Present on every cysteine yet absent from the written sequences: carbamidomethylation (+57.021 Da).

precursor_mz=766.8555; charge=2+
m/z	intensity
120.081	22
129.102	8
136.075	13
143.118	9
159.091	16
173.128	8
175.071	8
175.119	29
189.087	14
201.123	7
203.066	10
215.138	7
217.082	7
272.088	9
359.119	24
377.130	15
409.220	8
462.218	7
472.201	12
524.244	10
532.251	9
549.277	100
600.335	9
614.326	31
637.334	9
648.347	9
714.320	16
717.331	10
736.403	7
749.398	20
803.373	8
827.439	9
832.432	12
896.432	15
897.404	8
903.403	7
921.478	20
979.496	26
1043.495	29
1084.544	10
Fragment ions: y_4 (549.277), y_1 (175.119), y_8 (1043.495), y_8-CH4SO (979.496), b_4-H2O (359.119), immonium F (120.081), y_6 (749.398), y_7 (896.432), b_4 (377.130), immonium Y (136.075), b_5-H2O (472.201), y_7-CH4SO (832.432), internal SD (203.066), y_4-NH3 (532.251), y_5 (648.347), b_3-H2O (272.088), b_2 (175.071), internal SI-CO (173.128), internal SI (201.123)
Shortlist:
1. SSDSIFM[+15.9949]TVPYNR, probability 99%
Formula: C66H101N17O23S
Mass error: -0.8 ppm
Observed mass: 1531.696 Da
Order taken from the database: D3-S4, P10-N12

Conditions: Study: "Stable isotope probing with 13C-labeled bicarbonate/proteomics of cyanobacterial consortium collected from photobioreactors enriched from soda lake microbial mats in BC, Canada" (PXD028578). This one is from Phormidium sp. OSCR. The sample: material: cell pellet; treatment: 13C-bicarbonate (2% 13C); setting: stirred photobioreactor, 16:8 h light:dark. Digested with trypsin. MS instrument: Q Exactive | fragmentation: HCD.